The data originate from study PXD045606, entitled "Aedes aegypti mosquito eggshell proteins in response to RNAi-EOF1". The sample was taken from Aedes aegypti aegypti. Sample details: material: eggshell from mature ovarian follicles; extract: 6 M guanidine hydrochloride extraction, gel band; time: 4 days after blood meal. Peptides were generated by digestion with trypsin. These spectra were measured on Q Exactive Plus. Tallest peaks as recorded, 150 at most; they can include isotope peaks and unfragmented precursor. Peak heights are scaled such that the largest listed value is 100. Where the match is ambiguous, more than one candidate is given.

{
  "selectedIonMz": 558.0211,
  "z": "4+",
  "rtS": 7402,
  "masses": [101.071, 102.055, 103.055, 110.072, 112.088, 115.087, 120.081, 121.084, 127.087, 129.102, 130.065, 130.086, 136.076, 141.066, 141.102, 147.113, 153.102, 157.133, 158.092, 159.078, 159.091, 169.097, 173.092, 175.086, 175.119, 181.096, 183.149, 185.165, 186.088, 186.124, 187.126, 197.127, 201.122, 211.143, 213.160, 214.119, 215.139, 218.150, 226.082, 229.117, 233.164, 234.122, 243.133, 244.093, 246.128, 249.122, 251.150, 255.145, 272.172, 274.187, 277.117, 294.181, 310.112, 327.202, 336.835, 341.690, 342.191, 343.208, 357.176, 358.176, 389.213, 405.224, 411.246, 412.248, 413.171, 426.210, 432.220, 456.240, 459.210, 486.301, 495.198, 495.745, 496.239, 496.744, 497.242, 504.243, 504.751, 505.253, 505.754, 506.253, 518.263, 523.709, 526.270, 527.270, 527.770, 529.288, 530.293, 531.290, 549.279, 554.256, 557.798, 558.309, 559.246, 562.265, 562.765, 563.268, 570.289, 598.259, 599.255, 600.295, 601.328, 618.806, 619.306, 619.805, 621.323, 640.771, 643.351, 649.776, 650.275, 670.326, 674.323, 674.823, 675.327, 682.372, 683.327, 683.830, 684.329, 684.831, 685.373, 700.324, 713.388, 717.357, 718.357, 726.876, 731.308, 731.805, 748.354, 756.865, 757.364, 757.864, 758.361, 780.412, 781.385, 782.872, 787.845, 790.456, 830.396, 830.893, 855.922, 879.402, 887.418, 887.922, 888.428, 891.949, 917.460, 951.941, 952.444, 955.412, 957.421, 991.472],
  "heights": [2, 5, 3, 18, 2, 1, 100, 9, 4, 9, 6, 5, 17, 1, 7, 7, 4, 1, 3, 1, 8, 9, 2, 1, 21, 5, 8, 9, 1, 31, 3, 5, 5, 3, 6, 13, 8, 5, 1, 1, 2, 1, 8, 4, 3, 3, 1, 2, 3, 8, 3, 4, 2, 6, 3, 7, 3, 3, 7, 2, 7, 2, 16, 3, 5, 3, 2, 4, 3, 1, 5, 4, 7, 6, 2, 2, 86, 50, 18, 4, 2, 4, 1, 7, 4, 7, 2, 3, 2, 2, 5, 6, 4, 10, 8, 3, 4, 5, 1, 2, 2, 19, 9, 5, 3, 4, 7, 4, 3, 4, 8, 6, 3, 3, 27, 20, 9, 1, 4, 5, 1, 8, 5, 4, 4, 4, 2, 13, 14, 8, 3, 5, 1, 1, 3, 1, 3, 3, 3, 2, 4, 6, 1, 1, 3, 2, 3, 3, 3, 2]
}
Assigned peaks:
102.055  imm. E
110.072  imm. H
112.088  imm. R-NH3
120.081  imm. F
121.084  imm. F isotope
158.092  y1-NH3
175.119  y1
185.165  int(VI-CO)
186.124  a2
187.126  a2 isotope
201.122  int(ID-CO)
213.160  int(VI)
214.119  b2
215.139  int(IE-CO)
226.082  int(EN-H2O)
229.117  int(ID)
243.133  int(IE)
244.093  int(EN)
249.122  int(FE-CO)
274.187  y2
277.117  int(FE)
327.202  b3
336.835  y8^3
341.690  y5^2
342.191  y5^2 isotope
357.176  int(IEN)
358.176  int(IEN) isotope
411.246  y3
412.248  y3 isotope
456.240  b4
495.745  y8-H2O^2
496.239  y8-NH3^2
496.744  y8-NH3^2 isotope
497.242  y8-NH3^2 2nd isotope
504.243  int(IENF)
504.751  y8^2
505.253  y8^2 isotope
505.754  y8^2 2nd isotope
506.253  y8^2 3rd isotope
526.270  y4
562.265  y9^2
562.765  y9^2 isotope
563.268  y9^2 2nd isotope
570.289  b5
598.259  int(PNDRD)
618.806  y10^2
619.306  y10^2 isotope
619.805  y10^2 2nd isotope
674.323  y11-H2O^2
674.823  y11-H2O^2 isotope
675.327  y11-H2O^2 2nd isotope
682.372  y5
683.327  y11^2
683.830  y11^2 isotope
684.329  y11^2 2nd isotope
684.831  y11^2 3rd isotope
700.324  b6-NH3
717.357  b6
718.357  b6 isotope
748.354  y12-NH3^2
756.865  y12^2
757.364  y12^2 isotope
757.864  y12^2 2nd isotope
758.361  y12^2 3rd isotope
830.396  y13^2
830.893  y13^2 isotope
887.418  y14^2
887.922  y14^2 isotope
888.428  y14^2 2nd isotope
951.941  y15^2
952.444  y15^2 isotope
991.472  y8-NH3
Rank 1: NVIENFFEIDPNDRDHVR
Est. probability: 99%
Also possible: none close
Chemical formula: C97H145N29O32; Error: -2.6 ppm; Explained intensity: 72%; Bond coverage: 14 of 17; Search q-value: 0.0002; From protein: AAEL001179-PA (AaeL_AAEL001179, Q17LZ8); Species: Aedes aegypti; Order taken from the database: N1-V2, P11-D13